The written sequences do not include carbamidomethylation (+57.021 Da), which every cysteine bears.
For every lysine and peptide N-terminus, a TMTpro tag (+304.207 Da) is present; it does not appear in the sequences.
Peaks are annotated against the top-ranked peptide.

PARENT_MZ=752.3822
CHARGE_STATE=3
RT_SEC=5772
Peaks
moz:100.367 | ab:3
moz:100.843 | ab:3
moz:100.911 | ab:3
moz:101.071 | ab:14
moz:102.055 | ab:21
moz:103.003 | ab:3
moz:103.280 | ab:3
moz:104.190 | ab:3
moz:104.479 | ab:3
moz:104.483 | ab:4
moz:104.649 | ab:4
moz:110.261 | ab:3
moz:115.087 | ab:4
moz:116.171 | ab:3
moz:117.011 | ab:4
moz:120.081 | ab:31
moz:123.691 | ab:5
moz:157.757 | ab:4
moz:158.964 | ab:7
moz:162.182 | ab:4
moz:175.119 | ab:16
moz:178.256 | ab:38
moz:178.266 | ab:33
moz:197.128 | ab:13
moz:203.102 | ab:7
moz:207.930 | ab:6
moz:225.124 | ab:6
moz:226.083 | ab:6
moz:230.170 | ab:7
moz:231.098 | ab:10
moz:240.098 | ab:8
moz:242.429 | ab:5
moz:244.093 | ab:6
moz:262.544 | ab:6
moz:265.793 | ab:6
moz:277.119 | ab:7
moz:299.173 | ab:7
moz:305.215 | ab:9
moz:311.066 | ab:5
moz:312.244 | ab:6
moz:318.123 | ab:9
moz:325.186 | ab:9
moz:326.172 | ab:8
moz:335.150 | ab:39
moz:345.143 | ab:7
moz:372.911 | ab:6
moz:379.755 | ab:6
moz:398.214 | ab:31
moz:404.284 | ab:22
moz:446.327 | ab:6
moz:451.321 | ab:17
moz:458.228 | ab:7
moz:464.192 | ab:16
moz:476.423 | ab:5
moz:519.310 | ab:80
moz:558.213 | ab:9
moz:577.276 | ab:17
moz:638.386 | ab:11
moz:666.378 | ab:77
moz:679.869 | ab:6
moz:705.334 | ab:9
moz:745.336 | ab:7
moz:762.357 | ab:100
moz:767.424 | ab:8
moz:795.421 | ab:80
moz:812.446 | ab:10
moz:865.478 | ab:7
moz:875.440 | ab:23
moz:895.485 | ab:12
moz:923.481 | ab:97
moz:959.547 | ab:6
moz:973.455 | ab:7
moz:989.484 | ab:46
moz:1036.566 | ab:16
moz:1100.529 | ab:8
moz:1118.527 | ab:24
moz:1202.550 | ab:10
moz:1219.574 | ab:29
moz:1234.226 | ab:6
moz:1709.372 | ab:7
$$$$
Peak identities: y1 +R 175.12 | y2 +C 335.15 | y3 +E 464.19 | y4 +L 577.28 | y5 +Q 705.33 | y6 +G 762.36 | y7 +L 875.44 | y8 +N 989.48 | y9 +E 1118.53 | y10 +T 1219.57 | b1 +V 404.28 | b2 +D 519.31 | b3 +F 666.38 | b4 +E 795.42 | b5 +Q 923.48 | b6 +L 1036.57 | y2-17 318.12 | y6-17 745.34 | y10-17 1202.55 | a3 638.39 | a4 767.42 | a5 895.49 | int. TE-28 203.10 | int. EN-18 226.08 | int. TE 231.10 | int. EN 244.09 | int. FE 277.12 | int. LGQ 299.17 | int. TEN 345.14 | int. LTEN 458.23 | imm Q 101.07 | imm E 102.06 | imm F 120.08 | intact tag 305.22
Possible peptides:
#1 VDFEQLTENLGQLECR (very strong)
Modified residues: only the fixed ones
Calculated monoisotopic mass: 2254.1224 Da
Error: +1.0 ppm
Share of listed intensity explained: 71%
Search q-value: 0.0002
Source protein: FH1/FH2 domain-containing protein 1 (Fhod1, Q6P9Q4)
Position in protein: 922-937
Precursor neutral mass: 2254.125 Da
Residues the ladder does not order: none

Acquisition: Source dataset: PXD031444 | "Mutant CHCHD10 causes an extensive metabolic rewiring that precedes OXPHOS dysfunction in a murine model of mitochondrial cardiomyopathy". The analysed material came from Mus musculus. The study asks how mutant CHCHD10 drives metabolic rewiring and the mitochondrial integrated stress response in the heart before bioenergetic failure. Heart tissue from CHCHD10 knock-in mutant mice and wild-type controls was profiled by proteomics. Conditions of this sample: material: heart. The proteins were cleaved with trypsin. Instrument = Orbitrap Fusion Lumos; fragmentation = HCD.